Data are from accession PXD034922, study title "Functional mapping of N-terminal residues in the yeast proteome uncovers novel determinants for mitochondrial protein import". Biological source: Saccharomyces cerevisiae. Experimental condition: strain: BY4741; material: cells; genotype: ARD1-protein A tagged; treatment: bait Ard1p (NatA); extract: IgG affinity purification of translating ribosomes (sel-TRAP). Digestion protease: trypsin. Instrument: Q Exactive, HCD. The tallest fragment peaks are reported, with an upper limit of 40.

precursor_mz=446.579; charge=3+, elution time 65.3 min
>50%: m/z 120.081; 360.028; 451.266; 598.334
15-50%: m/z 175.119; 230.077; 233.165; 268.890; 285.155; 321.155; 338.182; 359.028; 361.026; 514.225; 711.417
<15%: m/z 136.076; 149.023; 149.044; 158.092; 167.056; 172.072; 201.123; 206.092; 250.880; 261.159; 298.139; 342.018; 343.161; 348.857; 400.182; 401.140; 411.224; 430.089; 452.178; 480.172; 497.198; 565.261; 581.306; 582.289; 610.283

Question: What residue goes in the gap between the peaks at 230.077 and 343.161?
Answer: The spacing of 113.084 matches leucine or isoleucine (L/I), whose residue mass is 113.084.

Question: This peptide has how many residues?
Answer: Peptide length = 11 residues.

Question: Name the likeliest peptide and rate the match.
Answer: NDINGLLFLYR
Chance of being right: 0.99
Runners-up: none

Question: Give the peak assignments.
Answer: 120.081 [F immonium]; 136.076 [Y immonium]; 158.092 [y1-NH3]; 172.072 [int NG]; 175.119 [y1]; 230.077 [b2]; 233.165 [int LF-CO]; 261.159 [int LF]; 285.155 [int ING]; 321.155 [y2-NH3]; 338.182 [y2]; 343.161 [b3]; 400.182 [int DING]; 451.266 [y3]; 497.198 [b5-NH3]; 514.225 [b5]; 581.306 [y4-NH3]; 598.334 [y4]; 610.283 [b6-NH3]; 711.417 [y5]